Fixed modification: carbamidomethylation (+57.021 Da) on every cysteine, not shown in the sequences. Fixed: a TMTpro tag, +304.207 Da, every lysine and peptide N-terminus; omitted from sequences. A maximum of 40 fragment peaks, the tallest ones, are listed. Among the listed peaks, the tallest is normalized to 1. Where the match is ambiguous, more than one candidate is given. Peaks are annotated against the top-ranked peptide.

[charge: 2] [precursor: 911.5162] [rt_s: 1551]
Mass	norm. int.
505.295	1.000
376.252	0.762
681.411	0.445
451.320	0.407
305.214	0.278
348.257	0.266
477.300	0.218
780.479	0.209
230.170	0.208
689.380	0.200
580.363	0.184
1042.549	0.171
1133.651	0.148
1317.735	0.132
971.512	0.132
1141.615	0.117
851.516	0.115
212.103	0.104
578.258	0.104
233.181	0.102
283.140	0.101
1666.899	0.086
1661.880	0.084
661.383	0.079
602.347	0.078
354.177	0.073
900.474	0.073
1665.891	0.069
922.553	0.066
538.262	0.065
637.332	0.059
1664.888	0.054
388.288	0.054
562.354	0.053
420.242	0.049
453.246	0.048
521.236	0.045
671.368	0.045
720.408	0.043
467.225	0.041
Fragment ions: {"y1": 451.320, "y2": 580.363, "y3": 681.411, "y4": 780.479, "y5": 851.516, "y6": 922.553, "y8": 1133.651, "y10": 1317.735, "b1": 376.252, "b2": 505.295, "b3": 602.347, "b4": 689.380, "b6": 900.474, "b7": 971.512, "b8": 1042.549, "b9": 1141.615, "y2-H2O": 562.354, "b4-H2O": 671.368, "a1": 348.257, "a2": 477.300, "a4": 661.383, "int PN": 212.103, "int PNA": 283.140, "int PNAA": 354.177, "int PNAAV": 453.246, "int PSPNA": 467.225, "int PSPNAA": 538.262, "whole tag": 305.214}
Candidate: AEPSPNAAVTEK - high
PTMs: only the fixed ones; Elemental formula: C67[13C]14H134N16[15N]4O26; Precursor error: +2.7 ppm; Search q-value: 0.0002; Source protein: Membrane-bound glycerophospholipid O-acyltransferase 2 (Mboat2, Q3T1J2); Order not shown by the fragments: P5-N6

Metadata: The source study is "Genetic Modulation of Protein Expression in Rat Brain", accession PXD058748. Organism: Rattus norvegicus. The sample: material: whole brain. The proteins had been digested by trypsin. Measured on Orbitrap Fusion (HCD).